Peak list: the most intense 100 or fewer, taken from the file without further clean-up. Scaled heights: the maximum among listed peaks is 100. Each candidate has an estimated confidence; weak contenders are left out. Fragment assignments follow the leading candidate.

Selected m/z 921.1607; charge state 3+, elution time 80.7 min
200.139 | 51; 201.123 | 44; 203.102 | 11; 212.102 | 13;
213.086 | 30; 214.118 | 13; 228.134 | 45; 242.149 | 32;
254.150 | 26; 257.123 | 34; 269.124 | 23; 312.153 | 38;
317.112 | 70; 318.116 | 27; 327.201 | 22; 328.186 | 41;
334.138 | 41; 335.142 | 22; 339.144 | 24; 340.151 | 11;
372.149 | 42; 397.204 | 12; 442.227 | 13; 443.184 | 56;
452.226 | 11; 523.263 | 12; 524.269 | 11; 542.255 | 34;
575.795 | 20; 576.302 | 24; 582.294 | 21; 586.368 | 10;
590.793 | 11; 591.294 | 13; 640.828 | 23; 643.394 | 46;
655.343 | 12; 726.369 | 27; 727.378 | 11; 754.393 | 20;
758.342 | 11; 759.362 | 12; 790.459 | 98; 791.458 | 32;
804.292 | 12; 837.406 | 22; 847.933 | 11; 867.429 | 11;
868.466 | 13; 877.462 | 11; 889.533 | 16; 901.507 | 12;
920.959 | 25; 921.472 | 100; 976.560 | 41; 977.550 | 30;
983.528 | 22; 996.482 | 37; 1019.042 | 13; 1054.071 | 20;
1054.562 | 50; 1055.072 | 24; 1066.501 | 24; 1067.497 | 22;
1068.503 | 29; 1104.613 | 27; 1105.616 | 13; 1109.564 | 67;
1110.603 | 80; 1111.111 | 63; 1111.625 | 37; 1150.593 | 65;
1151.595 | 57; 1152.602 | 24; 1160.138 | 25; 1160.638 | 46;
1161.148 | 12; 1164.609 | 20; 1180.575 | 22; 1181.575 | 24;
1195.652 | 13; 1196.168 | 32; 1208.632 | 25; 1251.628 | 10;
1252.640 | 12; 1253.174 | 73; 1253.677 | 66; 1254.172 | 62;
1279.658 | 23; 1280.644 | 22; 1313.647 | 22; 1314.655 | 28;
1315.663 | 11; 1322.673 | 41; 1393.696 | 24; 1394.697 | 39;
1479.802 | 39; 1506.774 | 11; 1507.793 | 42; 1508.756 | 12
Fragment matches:
586.368	y5+
643.394	y6+
790.459	y7+
889.533	y8+
976.560	y9+
1104.613	y10+
1054.071	y19++
1110.603	y20++
1160.138	y21++
1195.652	y22++
1253.174	y23++
257.123	b2+
372.149	b3+
443.184	b4+
542.255	b5+
655.343	b6+
726.369	b7+
983.528	b9+
1314.655	b12+
1164.609	b22-H2O++
228.134	int GGL
727.378	b7+ M+1
791.458	y7+ M+1
1105.616	y10+ M+1
1111.111	y20++ M+1
1160.638	y21++ M+1
1161.148	y21++ M+2
1253.677	y23++ M+1
1254.172	y23++ M+2
1315.663	b12+ M+1
Best candidate: [+57.0215]-AQDAVLATRPFSETLQSVFGGLIQR (confidence 70%)
Neutral mass: 2760.460 Da

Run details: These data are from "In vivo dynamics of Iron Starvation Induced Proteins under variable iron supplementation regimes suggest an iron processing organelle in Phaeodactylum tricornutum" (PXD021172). The material is from Phaeodactylum tricornutum. Sample details: material: cells. The peptides result from digestion with trypsin. Note that the instrument was Q Exactive Plus.